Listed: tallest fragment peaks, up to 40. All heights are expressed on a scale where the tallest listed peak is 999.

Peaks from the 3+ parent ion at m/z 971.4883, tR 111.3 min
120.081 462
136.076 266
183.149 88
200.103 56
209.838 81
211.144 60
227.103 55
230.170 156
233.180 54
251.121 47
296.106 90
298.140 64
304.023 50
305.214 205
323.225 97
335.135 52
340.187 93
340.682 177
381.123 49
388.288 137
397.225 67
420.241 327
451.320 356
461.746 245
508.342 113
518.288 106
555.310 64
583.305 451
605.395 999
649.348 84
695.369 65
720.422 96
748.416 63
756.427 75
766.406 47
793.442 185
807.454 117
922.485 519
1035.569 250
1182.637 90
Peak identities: 120.08 Imm-F | 136.08 Imm-Y | 183.15 PL-CO internal | 200.10 AQ internal | 211.14 PL internal | 305.21 cleaved tag | 335.14 YGN internal | 340.19 PLE internal | 381.12 C[+57.0215]YG internal | 420.24 b1 | 451.32 y1 | 508.34 y2 | 555.31 a2 | 583.31 b2 | 605.40 y3 | 720.42 y4 | 793.44 b4 | 807.45 y5 | 922.49 b5 | 1035.57 b6 | 1182.64 b7
Assignment: [+304.2071]-DYPLELFMAQC[+57.0215]YGNVSDPGK[+304.2071]
Estimated probability: 0.99
Formula: C118[13C]14H200N26[15N]4O39S2
Share of listed intensity explained: 74%
Cleavages seen: 11 of 19
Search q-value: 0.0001
Protein: 2-oxoisovalerate dehydrogenase subunit alpha, mitochondrial (Bckdha, P11960)
Protein's organism: Rattus norvegicus
Neutral mass: 2911.443 Da

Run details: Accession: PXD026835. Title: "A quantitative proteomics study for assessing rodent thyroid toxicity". The biological material was derived from Rattus norvegicus. Recorded for this sample: strain: Wistar (RjHan:WI), male; material: liver; fraction: 2. The digesting enzyme was trypsin. The instrument in this experiment was Q Exactive HF; ions were fragmented by HCD.